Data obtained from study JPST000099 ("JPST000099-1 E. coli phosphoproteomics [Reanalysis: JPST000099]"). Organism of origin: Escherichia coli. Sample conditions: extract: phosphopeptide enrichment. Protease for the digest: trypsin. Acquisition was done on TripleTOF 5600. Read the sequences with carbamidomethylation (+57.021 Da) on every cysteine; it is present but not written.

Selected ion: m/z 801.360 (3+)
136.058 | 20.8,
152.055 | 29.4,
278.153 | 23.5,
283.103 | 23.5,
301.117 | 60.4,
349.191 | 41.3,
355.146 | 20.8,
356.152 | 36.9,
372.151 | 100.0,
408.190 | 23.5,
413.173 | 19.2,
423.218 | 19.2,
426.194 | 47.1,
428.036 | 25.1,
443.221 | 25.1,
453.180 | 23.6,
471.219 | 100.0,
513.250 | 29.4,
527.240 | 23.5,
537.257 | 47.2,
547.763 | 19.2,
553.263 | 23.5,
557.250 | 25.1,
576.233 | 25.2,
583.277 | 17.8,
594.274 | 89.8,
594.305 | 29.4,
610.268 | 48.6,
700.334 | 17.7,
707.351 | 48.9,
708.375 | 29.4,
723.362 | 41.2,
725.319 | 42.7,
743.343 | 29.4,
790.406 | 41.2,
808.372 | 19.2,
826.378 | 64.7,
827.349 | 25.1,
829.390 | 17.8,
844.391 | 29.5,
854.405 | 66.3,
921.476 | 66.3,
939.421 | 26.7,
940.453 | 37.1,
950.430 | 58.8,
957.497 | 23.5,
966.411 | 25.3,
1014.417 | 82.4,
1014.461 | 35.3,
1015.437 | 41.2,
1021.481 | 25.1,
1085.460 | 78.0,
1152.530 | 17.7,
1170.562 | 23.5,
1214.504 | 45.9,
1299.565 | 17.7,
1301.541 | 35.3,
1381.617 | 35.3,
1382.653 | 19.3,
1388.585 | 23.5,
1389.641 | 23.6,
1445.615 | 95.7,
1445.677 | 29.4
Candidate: N(+0.98)GQAVGTNTIGSSEACM(+15.99)LGGMAMK (fair) or N(+0.98)GQAVGTNTIGSSEACMLGGM(+15.99)AMK (speculative) or NGQ(+0.98)AVGTNTIGSSEACM(+15.99)LGGMAMK (speculative)
The peaks do not settle the modification site.
Precursor neutral mass: 2401.058 Da
Ions assigned for the leading candidate: y2+ 278.153 | y3+ 349.191 | y5+ 537.257 | y6+ 594.274 | y7+ 707.351 | y8+ 854.405 | y9+ 1014.417 | y10+ 1085.460 | y11+ 1214.504 | y12+ 1301.541 | y13+ 1388.585 | y14+ 1445.615 | y19++ 966.411 | b3+ 301.117 | b4+ 372.151 | b5+ 471.219 | b8+ 743.343 | b9+ 844.391 | y9-CH4SO+ 950.430 | b3-H2O+ 283.103 | b8-H2O+ 725.319 | b9-H2O+ 826.378 | b9-NH3+ 827.349 | b10-NH3+ 940.453 | b14-H2O+ 1299.565